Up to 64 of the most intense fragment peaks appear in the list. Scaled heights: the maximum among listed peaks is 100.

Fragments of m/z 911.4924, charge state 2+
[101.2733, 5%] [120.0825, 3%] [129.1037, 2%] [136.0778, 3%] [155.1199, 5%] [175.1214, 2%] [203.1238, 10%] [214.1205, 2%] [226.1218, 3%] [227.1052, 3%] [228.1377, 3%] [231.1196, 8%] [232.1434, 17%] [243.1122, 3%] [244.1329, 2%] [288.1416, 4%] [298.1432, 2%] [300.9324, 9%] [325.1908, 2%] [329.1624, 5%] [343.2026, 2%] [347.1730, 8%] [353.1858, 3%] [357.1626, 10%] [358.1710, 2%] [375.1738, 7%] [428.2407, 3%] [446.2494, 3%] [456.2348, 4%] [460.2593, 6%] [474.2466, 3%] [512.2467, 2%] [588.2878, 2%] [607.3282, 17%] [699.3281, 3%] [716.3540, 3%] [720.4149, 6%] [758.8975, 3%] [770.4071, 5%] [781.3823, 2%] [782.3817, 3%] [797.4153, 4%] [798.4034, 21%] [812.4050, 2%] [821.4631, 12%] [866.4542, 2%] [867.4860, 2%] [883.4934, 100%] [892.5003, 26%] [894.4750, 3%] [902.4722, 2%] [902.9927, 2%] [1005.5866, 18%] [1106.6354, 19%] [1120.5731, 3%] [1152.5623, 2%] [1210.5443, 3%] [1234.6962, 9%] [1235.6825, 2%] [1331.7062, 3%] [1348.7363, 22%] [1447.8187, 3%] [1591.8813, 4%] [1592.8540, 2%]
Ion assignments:
120.0825	immonium F
175.1214	y1
203.1238	a2
214.1205	internal VN
226.1218	internal GSV-H2O
231.1196	b2
232.1434	y2
243.1122	internal NQ
244.1329	internal GSV
288.1416	b3
325.1908	internal QTI-H2O
329.1624	y3-H2O
343.2026	internal QTI
347.1730	y3
357.1626	b4-H2O
375.1738	b4
446.2494	a5
456.2348	b5-H2O
460.2593	y4
474.2466	b5
588.2878	b6
607.3282	y5
699.3281	b7-NH3
716.3540	b7
720.4149	y6
821.4631	y7
892.5003	y8
1005.5866	y9
1106.6354	y10
1234.6962	y11
1331.7062	y12-NH3
1348.7363	y12
1447.8187	y13
Candidates: {"VMGSVNQTIATIFLDGR": 0.99}
Chemical formula: C79H132N22O25S | Calculated monoisotopic mass: 1820.9455 Da | Precursor mass error: +13.6 ppm | Matched intensity: 54% | Backbone bonds with an ion: 15 of 16 | Source protein: 3-dehydroquinate synthase domain-containing protein (CKN69_10450, A0A7Z8CZ49) | Position in protein: 148-164 | Protein's organism: Carnobacterium divergens | Order not fixed by the main ion series: V1-M2

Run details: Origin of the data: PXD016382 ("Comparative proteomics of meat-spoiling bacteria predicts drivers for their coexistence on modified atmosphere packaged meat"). Experimental condition: material: bacterial cells; medium: meat simulation medium; time: exponential growth phase. Enzyme: trypsin. Instrument and fragmentation method: Q Exactive HF-X, HCD.